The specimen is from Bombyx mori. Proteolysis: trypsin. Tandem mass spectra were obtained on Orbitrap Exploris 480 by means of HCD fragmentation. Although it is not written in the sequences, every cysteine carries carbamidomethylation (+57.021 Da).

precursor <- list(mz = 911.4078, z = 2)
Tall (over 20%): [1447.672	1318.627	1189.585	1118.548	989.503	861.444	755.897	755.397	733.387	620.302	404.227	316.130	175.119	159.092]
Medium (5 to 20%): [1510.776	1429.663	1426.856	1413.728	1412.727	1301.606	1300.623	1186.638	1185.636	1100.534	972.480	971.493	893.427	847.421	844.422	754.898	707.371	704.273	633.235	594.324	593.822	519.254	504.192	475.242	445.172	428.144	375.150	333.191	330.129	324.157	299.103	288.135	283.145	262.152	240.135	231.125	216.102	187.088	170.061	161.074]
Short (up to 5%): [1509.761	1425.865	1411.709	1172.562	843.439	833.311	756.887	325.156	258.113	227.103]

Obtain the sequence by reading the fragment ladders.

The precursor sits at m/z 911.4078 with charge 2+, so the neutral mass is 1820.801 Da.

Start at 19.018 (water plus a proton) and follow the y series from the C-terminus:
y1 175.119: +156.101 = R
y2 262.152: +87.033 = S
y3 333.191: +71.039 = A
y4 404.227: +71.036 = A
y5 519.254: +115.027 = D
y6 620.302: +101.048 = T
y7 733.387: +113.085 = L/I
y8 861.444: +128.057 = Q
y9 989.503: +128.059 = Q
y10 1118.548: +129.045 = E
y11 1189.585: +71.037 = A
y12 1318.627: +129.042 = E
y13 1447.672: +129.045 = E
Gap between the last y ion and the whole peptide (MH+): 374.14 = a stretch of undetermined residues

Take a proton (1.007) as the start and read the b series from the N-terminus:
b(n) 375.150: +374.143 = a stretch of undetermined residues
b(n) 504.192: +129.042 = E
b(n) 633.235: +129.043 = E
b(n) 704.273: +71.038 = A
b(n) 833.311: +129.038 = E

What the steps support is [374.143]EEAEQQLTDAASR; they leave the rest open. I and L are not distinguished.

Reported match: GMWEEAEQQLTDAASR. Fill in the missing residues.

GMW weighs 374.141, for the gap of 374.143.
Calculated mass 1820.800 Da; observed 1820.801 Da.

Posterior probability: 0.99
Assignments:
y1	175.119
y2	262.152
y3	333.191
y4	404.227
y5	519.254
y6	620.302
y7	733.387
y8	861.444
y9	989.503
y10	1118.548
y11	1189.585
y12	1318.627
y13	1447.672
b3	375.150
b4	504.192
b5	633.235
b6	704.273
b7	833.311
y8-H2O	843.439
y8-NH3	844.422
y9-H2O	971.493
y9-NH3	972.480
y10-H2O	1100.534
y11-NH3	1172.562
y12-H2O	1300.623
y12-NH3	1301.606
y13-H2O	1429.663
a2	161.074
int WE-CO	288.135
int WE	316.130
int EEA	330.129
int WEE	445.172
W immonium	159.092